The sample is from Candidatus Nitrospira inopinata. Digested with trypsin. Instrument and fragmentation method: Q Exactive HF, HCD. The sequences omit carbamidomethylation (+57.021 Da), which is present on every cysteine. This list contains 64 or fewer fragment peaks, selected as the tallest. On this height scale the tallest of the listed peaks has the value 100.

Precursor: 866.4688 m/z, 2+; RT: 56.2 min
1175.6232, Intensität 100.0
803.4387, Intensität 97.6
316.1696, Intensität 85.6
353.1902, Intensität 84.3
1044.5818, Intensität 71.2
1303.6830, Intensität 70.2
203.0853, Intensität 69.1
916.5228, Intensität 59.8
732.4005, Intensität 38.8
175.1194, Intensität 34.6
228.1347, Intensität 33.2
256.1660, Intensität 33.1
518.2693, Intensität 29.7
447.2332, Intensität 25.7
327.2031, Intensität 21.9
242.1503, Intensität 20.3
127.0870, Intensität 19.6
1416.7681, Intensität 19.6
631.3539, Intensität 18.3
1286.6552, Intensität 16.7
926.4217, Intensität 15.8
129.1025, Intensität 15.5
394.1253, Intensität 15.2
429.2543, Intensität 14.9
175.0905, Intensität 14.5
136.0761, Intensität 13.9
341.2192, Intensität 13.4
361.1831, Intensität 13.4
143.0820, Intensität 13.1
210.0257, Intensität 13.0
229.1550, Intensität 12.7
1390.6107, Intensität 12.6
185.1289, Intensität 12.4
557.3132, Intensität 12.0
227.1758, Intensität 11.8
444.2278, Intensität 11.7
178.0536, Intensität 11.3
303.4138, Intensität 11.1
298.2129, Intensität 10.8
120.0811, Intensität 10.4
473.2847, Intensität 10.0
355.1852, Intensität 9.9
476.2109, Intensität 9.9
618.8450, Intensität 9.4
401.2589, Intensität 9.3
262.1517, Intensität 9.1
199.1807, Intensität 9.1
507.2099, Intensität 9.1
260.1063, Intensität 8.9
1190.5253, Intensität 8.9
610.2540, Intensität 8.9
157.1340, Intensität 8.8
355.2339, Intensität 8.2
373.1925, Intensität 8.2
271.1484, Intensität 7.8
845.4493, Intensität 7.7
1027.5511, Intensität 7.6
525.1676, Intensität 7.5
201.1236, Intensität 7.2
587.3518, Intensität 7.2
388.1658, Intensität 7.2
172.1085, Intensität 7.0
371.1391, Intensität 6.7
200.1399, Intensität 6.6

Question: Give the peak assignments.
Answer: y1 at 175.1194, y2 at 262.1517, y4 at 447.2332, y5 at 518.2693, y6 at 631.3539, y7 at 732.4005, y8 at 803.4387, y9 at 916.5228, y10 at 1044.5818, y11 at 1175.6232, y12 at 1303.6830, y13 at 1416.7681, b2 at 203.0853, b3 at 316.1696, b4 at 429.2543, b5 at 557.3132, y10-NH3 at 1027.5511, y12-NH3 at 1286.6552, a2 at 175.0905, a4 at 401.2589, int(AL-CO) at 157.1340, int(AL) at 185.1289, int(LL-CO) at 199.1807, int(LL) at 227.1758, int(LQ) at 242.1503, int(QM) at 260.1063, int(ALL) at 298.2129, int(LLQ) at 355.2339, int(LQM) at 373.1925, int(QMQ) at 388.1658, int(MQIA) at 444.2278

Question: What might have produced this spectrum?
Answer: MALLQMQIATLAGQSR
Estimated probability: 99%

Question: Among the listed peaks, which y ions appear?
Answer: y1, y2, y4, y5, y6, y7, y8, y9, y10, y11, y12 and y13.

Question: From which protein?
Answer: Uncharacterized protein (NITINOP_2681, A0A0S4KUA6), residues 102 to 117.